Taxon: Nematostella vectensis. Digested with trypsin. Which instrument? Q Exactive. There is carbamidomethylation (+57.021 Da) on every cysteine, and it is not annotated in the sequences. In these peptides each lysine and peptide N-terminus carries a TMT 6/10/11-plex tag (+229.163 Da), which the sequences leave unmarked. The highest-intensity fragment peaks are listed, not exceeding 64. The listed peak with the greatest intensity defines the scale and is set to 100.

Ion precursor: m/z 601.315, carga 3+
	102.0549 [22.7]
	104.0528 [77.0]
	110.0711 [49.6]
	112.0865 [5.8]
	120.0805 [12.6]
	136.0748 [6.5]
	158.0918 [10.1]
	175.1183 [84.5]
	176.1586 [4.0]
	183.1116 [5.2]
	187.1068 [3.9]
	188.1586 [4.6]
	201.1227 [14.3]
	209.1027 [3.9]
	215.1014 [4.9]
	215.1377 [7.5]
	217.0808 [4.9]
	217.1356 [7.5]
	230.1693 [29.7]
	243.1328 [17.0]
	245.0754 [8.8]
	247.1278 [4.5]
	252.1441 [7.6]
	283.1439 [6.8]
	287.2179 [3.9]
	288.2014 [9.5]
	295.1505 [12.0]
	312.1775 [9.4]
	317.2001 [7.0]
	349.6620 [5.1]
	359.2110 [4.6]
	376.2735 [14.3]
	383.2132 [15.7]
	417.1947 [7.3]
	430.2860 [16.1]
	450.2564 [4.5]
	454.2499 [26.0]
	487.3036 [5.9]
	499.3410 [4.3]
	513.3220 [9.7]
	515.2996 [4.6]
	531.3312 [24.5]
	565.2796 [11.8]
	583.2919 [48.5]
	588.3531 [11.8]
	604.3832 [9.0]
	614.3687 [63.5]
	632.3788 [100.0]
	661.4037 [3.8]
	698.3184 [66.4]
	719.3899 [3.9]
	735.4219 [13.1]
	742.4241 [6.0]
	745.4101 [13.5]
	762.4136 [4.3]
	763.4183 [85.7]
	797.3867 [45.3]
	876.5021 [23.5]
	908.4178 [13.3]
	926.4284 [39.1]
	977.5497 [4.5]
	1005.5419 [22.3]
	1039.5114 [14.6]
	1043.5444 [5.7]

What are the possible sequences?
SLTTMLEVDEAAHR (prob. 99%)

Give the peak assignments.
175.1183 y1 | 312.1775 y2 | 383.2132 y3 | 454.2499 y4 | 583.2919 y5 | 698.3184 y6 | 349.6620 y6^2 | 797.3867 y7 | 926.4284 y8 | 1039.5114 y9 | 317.2001 b1 | 430.2860 b2 | 531.3312 b3 | 632.3788 b4 | 763.4183 b5 | 876.5021 b6 | 1005.5419 b7 | 158.0918 y1-NH3 | 295.1505 y2-NH3 | 565.2796 y5-H2O | 283.1439 y5-H2O^2 | 908.4178 y8-H2O | 513.3220 b3-H2O | 614.3687 b4-H2O | 745.4101 b5-H2O | 604.3832 a4 | 735.4219 a5 | 977.5497 a7 | 187.1068 internal VD-CO | 209.1027 internal AH | 215.1014 internal VD | 215.1377 internal LT | 217.0808 internal DE-CO | 243.1328 internal LE | 245.0754 internal DE | 102.0549 imm. E | 104.0528 imm. M | 110.0711 imm. H | 112.0865 imm. R-NH3 | 230.1693 intact tag

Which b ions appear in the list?
b1, b2, b3, b4, b5, b6 and b7.